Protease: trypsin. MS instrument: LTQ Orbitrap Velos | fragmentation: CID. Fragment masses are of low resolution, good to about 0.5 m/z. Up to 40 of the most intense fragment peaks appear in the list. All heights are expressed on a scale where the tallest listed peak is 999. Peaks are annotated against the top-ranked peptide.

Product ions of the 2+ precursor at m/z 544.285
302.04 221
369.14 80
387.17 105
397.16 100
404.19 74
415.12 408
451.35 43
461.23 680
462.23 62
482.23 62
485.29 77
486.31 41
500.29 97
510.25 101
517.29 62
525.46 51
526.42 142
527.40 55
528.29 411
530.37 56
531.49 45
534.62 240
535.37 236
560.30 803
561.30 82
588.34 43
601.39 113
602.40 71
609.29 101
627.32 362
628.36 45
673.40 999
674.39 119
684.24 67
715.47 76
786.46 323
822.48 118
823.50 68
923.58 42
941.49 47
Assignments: 404.19 = y4 | 461.23 = y5 +G | 560.30 = y6 +V | 673.40 = y7 +I | 786.46 = y8 +I | 302.04 = b3 +N[+0.9840]GE | 415.12 = b4 +I | 528.29 = b5 +I | 627.32 = b6 +V | 684.24 = b7 +G | 941.49 = b10 +DAA | 397.16 = b4-H2O | 510.25 = b5-H2O | 609.29 = b6-H2O | 923.58 = b10-H2O | 500.29 = a5 | 387.17 = a4 or y4-NH3 | 535.37 = precursor-H2O^2+ | 462.23 = y5 isotope | 561.30 = y6 isotope | 628.36 = b6 isotope | 674.39 = y7 isotope
Top hit: N[+0.9840]GEIIVGDAAK
Est. probability: 98%
Chemical formula: C46H78N12O18
Monoisotopic mass: 1086.5557 Da
Matched intensity: 79%
Bonds covered: 6 of 10
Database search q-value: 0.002
Neutral mass: 1086.555 Da